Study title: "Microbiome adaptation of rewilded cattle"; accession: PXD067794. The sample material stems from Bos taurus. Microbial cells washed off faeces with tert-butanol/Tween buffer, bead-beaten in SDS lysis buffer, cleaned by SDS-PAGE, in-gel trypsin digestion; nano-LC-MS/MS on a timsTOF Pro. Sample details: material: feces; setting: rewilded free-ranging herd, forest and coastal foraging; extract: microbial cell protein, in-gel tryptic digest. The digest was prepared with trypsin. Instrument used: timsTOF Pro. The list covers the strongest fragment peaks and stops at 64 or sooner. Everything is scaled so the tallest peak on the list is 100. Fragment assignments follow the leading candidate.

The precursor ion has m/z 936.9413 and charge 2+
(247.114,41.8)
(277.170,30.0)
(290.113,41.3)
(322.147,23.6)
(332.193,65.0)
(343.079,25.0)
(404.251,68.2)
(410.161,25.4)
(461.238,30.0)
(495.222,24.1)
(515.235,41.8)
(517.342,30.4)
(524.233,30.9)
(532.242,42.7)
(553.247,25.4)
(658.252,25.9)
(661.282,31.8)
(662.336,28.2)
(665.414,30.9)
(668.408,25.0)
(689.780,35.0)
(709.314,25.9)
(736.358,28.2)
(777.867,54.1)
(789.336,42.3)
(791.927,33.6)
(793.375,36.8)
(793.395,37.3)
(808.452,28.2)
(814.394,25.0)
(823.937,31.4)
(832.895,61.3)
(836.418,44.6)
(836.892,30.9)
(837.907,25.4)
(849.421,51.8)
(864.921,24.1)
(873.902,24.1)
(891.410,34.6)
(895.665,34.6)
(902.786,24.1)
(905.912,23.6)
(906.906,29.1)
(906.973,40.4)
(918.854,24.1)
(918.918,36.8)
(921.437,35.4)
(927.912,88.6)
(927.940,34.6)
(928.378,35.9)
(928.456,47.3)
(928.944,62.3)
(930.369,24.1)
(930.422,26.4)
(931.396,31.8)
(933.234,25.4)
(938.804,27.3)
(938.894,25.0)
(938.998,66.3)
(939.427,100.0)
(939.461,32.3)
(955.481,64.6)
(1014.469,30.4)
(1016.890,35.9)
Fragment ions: {"b2+": 290.113, "y4+": 404.251, "y5+": 517.342, "b4+": 532.242, "b5+": 661.282, "b6+": 789.336, "y8+": 808.452, "precursor-H2O++": 927.940, "y9+": 955.481}
Peptide call: SW[+15.9949]IEEQEM[+15.9949]GSFLSVAK, 70%